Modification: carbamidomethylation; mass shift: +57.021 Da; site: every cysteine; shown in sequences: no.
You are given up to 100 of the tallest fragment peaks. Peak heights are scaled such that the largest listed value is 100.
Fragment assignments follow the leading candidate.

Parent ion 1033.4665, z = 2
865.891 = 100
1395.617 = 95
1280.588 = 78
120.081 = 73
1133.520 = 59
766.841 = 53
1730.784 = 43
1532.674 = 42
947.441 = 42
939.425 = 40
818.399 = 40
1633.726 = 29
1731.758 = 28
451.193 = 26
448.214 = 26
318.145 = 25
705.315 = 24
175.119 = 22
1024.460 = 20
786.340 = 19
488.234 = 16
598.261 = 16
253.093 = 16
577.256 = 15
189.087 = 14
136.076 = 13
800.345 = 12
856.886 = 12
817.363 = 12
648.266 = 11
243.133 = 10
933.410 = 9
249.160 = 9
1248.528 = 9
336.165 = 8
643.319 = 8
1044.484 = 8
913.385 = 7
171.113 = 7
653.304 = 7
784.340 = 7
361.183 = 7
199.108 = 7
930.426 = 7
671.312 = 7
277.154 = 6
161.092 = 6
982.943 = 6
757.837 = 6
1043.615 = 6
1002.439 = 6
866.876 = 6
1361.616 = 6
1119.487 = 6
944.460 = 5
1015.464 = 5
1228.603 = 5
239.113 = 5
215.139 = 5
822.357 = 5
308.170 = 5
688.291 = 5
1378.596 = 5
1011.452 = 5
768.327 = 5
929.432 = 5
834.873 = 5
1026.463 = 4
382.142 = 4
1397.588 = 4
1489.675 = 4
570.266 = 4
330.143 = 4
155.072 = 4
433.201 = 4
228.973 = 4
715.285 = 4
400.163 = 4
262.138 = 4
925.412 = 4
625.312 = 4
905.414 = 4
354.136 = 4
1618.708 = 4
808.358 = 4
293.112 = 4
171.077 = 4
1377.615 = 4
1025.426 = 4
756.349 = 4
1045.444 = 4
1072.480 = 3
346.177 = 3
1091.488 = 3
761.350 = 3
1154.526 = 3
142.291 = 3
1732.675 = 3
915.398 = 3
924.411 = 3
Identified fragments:
Imm-F 120.08
a2 161.09
b2-H2O 171.08
internal PT-CO 171.11
y1 175.12
b2 189.09
internal PT 199.11
internal EL-CO 215.14
internal TH 239.11
internal EL 243.13
internal HD 253.09
b3-H2O 318.15
internal PTH 336.17
internal FPT 346.18
y3 361.18
internal HDF 400.16
y4 448.21
internal PTHD 451.19
y5 577.26
internal PTHDF 598.26
a6 643.32
b6-H2O 653.30
b6 671.31
y6-NH3 688.29
y6 705.32
y12-H2O 2+ 757.84
y12 2+ 766.84
b7-H2O 768.33
internal PTHDFW 784.34
b7 786.34
y13-H2O 2+ 808.36
y13 2+ 817.36
y7 818.40
y14-H2O 2+ 856.89
y14 2+ 865.89
a8 905.41
b8-H2O 915.40
y8-H2O 929.43
b8 933.41
y15 2+ 939.43
y8 947.44
y16 2+ 982.94
p-H2O 2+ 1024.46
a9 1091.49
b9 1119.49
y9 1133.52
b10 1248.53
y10 1280.59
b11 1361.62
y11-H2O 1377.62
y11-NH3 1378.60
y11 1395.62
b12 1489.68
y12 1532.67
b13 1618.71
y13 1633.73
y14 1730.78
Peptide: TSFPTHDFWELQESGER (99%)
Modified residues: none
Share of listed intensity explained: 81%
Bond coverage: 15 of 16
Order not fixed by the main ion series: G15-E16

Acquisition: The sample: organism: Metallosphaera javensis and Candidatus Micrarchaeota ARM-1; material: whole cells; treatment: co-culture with symbiont ARM-1. The peptides come from proteins digested with trypsin. Spectra were recorded on Orbitrap Exploris 480 using HCD fragmentation.